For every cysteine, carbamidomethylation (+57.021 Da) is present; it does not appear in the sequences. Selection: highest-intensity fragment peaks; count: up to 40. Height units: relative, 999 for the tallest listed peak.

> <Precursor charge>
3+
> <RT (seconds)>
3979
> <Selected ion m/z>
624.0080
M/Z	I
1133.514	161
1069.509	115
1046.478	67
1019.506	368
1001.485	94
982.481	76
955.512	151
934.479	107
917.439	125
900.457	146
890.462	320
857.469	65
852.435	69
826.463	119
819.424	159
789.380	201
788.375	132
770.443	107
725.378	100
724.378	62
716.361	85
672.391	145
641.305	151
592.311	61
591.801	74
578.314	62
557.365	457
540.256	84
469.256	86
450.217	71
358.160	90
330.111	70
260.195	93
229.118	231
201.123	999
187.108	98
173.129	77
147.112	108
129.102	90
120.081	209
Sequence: MERPSISVISPTSPGALK - probable
Molecular formula: C81H140N22O26S; Matched intensity: 10%; Protein: Regulating synaptic membrane exocytosis protein 1 (RIMS1, Q86UR5); Protein's organism: Homo sapiens
Interpreted peaks: 147.112 y1, 260.195 y2, 770.443 y8, 857.469 y9, 900.457 b8, 129.102 y1-H2O

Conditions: In terms of species, the sample is from Homo sapiens. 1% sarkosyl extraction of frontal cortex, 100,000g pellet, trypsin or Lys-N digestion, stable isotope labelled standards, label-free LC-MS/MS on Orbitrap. Conditions of this sample: material: frontal cortex; clinical group: Alzheimer's disease. Digestion protease: trypsin. Instrument: Orbitrap Eclipse; fragmentation: HCD.